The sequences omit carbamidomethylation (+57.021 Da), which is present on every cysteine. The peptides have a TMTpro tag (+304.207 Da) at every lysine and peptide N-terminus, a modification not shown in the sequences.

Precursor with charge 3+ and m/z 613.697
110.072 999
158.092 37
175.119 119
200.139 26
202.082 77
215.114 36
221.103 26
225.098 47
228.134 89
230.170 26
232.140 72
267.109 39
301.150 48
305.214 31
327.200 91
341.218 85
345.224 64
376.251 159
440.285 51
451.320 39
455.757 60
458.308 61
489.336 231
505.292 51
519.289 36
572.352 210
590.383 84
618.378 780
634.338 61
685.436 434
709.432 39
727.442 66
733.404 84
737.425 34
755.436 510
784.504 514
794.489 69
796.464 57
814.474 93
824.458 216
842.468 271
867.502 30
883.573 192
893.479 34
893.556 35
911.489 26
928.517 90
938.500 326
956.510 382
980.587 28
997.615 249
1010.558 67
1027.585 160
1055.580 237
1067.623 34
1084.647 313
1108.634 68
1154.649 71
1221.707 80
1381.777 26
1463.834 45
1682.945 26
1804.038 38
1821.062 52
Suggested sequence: ALEHSNVVINLIGR
P(correct): 99%
Modified residues: only the fixed ones
Calculated monoisotopic mass: 1838.0699 Da
Backbone bonds with an ion: 13 of 13
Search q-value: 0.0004
Protein: NADH dehydrogenase [ubiquinone] 1 alpha subcomplex subunit 9, mitochondrial (NDUFA9, A0A9F5J0N8)
Protein positions: 117-130
Residues whose order the peaks leave open: none
Peak annotations:
110.072 999 imm(H)
158.092 37 y1-NH3
175.119 119 y1
200.139 26 int. IN-CO
202.082 77 int. SN
215.114 36 y2-NH3
221.103 26 none
225.098 47 int. HS
228.134 89 int. IN
230.170 26 none
232.140 72 y2
267.109 39 int. EH
301.150 48 int. SNV
305.214 31 cleaved tag
327.200 91 none
341.218 85 int. INL
345.224 64 y3
376.251 159 b1
440.285 51 int. VINL
451.320 39 none
455.757 60 none
458.308 61 y4
489.336 231 b2
505.292 51 none
519.289 36 b7-H2O++
572.352 210 y5
590.383 84 a3
618.378 780 b3
634.338 61 none
685.436 434 y6
709.432 39 none
727.442 66 a4
733.404 84 none
737.425 34 b4-H2O
755.436 510 b4
784.504 514 y7
794.489 69 none
796.464 57 none
814.474 93 a5
824.458 216 b5-H2O
842.468 271 b5
867.502 30 none
883.573 192 y8
893.479 34 none
893.556 35 none
911.489 26 none
928.517 90 a6
938.500 326 b6-H2O
956.510 382 b6
980.587 28 y9-NH3
997.615 249 y9
1010.558 67 none
1027.585 160 a7
1055.580 237 b7
1067.623 34 y10-NH3
1084.647 313 y10
1108.634 68 none
1154.649 71 b8
1221.707 80 y11
1381.777 26 b10
1463.834 45 y13
1682.945 26 none
1804.038 38 none
1821.062 52 none

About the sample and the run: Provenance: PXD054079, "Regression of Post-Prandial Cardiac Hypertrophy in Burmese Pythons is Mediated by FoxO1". Sample: Python bivittatus. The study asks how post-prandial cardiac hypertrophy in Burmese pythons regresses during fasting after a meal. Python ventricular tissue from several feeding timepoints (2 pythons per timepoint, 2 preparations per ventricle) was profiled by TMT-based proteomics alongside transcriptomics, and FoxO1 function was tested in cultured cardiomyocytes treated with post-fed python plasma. Experimental condition: material: heart ventricle tissue; mixed: pooled feeding timepoints (TMT multiplex). Proteolysis was carried out with trypsin. Measured on Q Exactive HF-X. The software merged each recognised isotope cluster into one peak at charge 1.